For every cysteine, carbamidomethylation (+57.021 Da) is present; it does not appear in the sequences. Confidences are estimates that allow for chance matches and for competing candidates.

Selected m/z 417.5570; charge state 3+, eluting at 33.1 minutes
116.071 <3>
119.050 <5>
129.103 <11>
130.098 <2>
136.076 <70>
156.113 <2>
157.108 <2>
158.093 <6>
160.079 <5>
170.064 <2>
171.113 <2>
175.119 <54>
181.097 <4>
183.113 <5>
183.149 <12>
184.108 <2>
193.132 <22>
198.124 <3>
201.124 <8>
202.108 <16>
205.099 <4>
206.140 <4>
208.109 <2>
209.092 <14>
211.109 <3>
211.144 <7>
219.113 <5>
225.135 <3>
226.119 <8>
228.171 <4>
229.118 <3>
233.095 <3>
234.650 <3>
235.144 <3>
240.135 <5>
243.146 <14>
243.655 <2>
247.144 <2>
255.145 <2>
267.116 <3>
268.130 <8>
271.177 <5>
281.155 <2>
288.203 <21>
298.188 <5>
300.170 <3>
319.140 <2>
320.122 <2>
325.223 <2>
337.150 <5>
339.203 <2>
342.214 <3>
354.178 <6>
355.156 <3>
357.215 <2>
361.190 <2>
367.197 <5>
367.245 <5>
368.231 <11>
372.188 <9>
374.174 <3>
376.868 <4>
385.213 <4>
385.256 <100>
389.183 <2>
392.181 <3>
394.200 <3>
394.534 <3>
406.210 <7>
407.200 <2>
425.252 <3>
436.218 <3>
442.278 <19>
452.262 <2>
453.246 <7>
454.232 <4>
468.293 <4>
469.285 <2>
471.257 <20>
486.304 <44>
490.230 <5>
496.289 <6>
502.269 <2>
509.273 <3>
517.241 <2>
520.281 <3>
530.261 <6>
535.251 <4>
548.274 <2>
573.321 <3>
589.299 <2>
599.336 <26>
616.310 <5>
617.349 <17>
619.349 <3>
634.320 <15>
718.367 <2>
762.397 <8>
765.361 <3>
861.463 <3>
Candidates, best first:
#1 NKEVYMTPLR | high, 99%
Bond coverage: 8 of 9; Organism: Homo sapiens; Stretches of unproven order: N1-K2
Ions assigned:
y1	175.12
y2	288.20
y3	385.26
y3²⁺	193.13
y4	486.30
y4²⁺	243.66
y5	617.35
b2	243.15
b3	372.19
b4	471.26
b5	634.32
b6	765.36
y1-H2O	157.11
y1-NH3	158.09
y2-NH3	271.18
y3-H2O	367.25
y3-NH3	368.23
y4-H2O	468.29
y4-H2O²⁺	234.65
y4-NH3²⁺	235.14
y5-H2O	599.34
y5-H2O²⁺	300.17
y6-H2O	762.40
y7-H2O	861.46
b2-H2O	225.14
b2-NH3	226.12
b3-H2O	354.18
b4-H2O	453.25
b4-NH3	454.23
b5-H2O	616.31
b9-NH3²⁺	530.26
int PL-CO	183.15
int EV-CO	201.12
int MT-CO	205.10
int EV-H2O	211.11
int PL	211.14
int EV	229.12
int MT	233.10
int KEV-H2O	339.20
int KEV	357.22
int EVY-H2O	374.17
int EVY	392.18
int KEVY	520.28
Imm-Y	136.08

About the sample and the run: Taxon: Homo sapiens. Protein digestion was performed with trypsin. Note that fragmentation was by HCD.